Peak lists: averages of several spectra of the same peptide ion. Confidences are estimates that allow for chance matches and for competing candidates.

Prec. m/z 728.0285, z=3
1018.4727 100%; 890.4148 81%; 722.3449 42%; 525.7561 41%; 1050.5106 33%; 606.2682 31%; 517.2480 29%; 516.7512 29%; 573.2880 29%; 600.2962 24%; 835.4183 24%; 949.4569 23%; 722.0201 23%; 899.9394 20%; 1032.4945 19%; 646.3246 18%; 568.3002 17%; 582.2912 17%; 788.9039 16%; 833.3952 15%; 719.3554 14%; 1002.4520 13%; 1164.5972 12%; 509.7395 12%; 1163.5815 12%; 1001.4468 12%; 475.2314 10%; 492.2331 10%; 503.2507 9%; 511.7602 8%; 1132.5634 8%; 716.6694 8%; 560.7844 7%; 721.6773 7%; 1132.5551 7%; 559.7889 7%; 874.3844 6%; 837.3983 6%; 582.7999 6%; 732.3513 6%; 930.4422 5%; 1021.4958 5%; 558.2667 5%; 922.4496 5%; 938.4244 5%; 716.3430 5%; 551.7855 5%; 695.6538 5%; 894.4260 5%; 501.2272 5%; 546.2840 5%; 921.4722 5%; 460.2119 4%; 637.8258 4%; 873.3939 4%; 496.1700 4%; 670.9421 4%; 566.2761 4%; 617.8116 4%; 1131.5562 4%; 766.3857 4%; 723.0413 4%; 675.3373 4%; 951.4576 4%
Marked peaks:
y3: 492.2331
y4: 606.2682
y5: 719.3554
y6: 833.3952
y7: 890.4148
y9: 1132.5551
b7: 722.3449
b8: 835.4183
b9: 949.4569
b9++: 475.2314
b10: 1050.5106
b10++: 525.7561
b11: 1163.5815
b11++: 582.2912
b13++: 675.3373
b14++: 732.3513
b15++: 788.9039
y7-NH3: 873.3939
y8-NH3: 1002.4520
y9-NH3++: 558.2667
b10-H2O: 1032.4945
b10-H2O++: 516.7512
b10-NH3++: 517.2480
b11-H2O++: 573.2880
b12-H2O++: 637.8258
b16-NH3++: 837.3983
b17-NH3++: 930.4422
a9: 921.4722
precursor-H2O+++: 722.0201
b11++ isotope: 582.7999
b11 isotope: 1164.5972
Leading candidate: LLGHN[+0.9840]GEINTIQ[+0.9840]GNLNWMR [95%]
PTMs: deamidation on N5 and deamidation on Q12 | Elemental formula: C94H148N28O30S | Share of listed intensity explained: 63% | Residues the ladder does not order: L1-E7, W17-R19

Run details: Origin (species): Zea mays. The fragmentation method was CID.